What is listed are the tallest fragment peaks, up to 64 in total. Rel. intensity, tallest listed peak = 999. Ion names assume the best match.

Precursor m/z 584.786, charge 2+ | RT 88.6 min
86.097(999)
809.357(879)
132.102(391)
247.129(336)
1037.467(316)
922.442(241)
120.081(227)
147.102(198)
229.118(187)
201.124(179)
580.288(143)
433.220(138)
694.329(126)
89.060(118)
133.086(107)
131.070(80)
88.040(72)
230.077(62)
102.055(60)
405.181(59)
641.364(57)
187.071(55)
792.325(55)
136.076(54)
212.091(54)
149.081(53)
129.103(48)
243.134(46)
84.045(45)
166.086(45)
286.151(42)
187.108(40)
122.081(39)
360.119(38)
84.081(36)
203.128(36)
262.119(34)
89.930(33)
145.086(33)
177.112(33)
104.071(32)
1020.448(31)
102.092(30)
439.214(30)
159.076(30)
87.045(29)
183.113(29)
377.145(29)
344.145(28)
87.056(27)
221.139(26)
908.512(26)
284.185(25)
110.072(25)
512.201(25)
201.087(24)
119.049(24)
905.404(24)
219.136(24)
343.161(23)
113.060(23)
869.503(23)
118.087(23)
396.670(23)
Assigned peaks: 86.097: imm. L/I, 809.357: b6, 132.102: y1, 247.129: y2, 1037.467: b8, 922.442: b7, 120.081: imm. F, 229.118: y2-H2O, 580.288: b4, 433.220: b3, 694.329: b5, 88.040: imm. D, 230.077: int ND, 102.055: imm. E, 405.181: b6++, 792.325: b6-NH3, 84.045: imm. E-H2O, 286.151: b2, 262.119: int FN, 1020.448: b8-NH3, 377.145: int FND, 344.145: int DLD, 87.056: imm. N, 343.161: int NDL, 396.670: b6-NH3++
Leading candidate: REFFNDLDL
Confidence: 99%
Modifications: none; Molecular formula: C53H77N13O17; Source protein: AF4/FMR2 family member 3 (AFF3, P51826); Residues: 1186-1194; Observed mass: 1167.557 Da; Order taken from the database: R1-E2

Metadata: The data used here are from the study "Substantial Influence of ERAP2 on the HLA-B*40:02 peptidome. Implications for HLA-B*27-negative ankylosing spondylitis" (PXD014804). Taxonomy: Homo sapiens. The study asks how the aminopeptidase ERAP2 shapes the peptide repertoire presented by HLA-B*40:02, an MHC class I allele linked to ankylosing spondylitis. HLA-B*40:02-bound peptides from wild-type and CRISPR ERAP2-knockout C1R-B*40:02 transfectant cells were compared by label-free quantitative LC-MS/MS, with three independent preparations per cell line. HLA class I peptides immunopurified from 1x10^9 cells with W6/32 antibody, eluted with 1% TFA, 5 kDa filtered; Reprosil C18-Aqua capillary column, 180 min 7-40% acetonitrile gradient, Q Exactive Plus data-dependent MS/MS. Conditions of this sample: strain: HMy2.C1R transfected with HLA-B*40:02; material: B lymphoblastoid cells; extract: HLA class I-bound peptides (W6/32 immunoaffinity, acid elution). No enzymatic digestion preceded the measurement of these peptides. The fragmentation method was HCD.